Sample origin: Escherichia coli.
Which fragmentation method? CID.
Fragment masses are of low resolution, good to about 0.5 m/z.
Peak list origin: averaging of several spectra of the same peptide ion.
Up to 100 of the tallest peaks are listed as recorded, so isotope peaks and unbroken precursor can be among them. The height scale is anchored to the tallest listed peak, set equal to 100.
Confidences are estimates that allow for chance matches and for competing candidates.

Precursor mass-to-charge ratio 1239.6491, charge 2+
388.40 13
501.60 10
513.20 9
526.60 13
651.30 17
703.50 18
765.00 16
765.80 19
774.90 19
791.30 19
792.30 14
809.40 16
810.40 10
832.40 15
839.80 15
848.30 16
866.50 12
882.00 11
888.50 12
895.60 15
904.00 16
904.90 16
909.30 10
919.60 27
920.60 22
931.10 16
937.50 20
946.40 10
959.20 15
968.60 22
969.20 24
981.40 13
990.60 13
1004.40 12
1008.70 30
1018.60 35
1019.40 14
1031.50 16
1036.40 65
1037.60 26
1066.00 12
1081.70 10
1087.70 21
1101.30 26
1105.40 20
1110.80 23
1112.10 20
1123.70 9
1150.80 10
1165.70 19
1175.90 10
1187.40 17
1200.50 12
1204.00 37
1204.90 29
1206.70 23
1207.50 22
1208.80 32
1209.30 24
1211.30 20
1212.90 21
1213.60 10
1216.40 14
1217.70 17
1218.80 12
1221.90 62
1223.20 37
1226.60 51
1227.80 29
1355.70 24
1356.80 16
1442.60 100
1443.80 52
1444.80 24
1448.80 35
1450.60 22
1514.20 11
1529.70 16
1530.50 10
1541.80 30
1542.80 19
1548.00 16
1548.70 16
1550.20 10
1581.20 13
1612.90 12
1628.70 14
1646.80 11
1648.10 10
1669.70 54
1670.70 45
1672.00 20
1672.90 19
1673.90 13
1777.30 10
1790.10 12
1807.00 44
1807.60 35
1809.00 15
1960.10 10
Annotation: 388.40 (y4); 703.50 (y7); 832.40 (y8); 1226.60 (y12); 1355.70 (y13); 1442.60 (y14); 1541.80 (y15); 1612.90 (y16); 1669.70 (y17); 1807.00 (y18); 904.00 (y18(2+)); 1110.80 (y22(2+)); 809.40 (b7); 866.50 (b8); 937.50 (b9); 1036.40 (b10); 1123.70 (b11); 1448.80 (b14); 1646.80 (b16); 791.30 (b7-H2O); 848.30 (b8-H2O); 1018.60 (b10-H2O); 1105.40 (b11-H2O); 1529.70 (b15-H2O); 1628.70 (b16-H2O); 909.30 (a9); 810.40 (b7+i); 1037.60 (b10+i); 1356.80 (y13+i); 1530.50 (b15-H2O+i); 1542.80 (y15+i); 1670.70 (y17+i)
Leading candidate: EETLAQHGAVSEPVVVEMAIGALK, probability 99%
Modified residues: none
Chemical formula: C108H180N28O36S
Calculated monoisotopic mass: 2477.2836 Da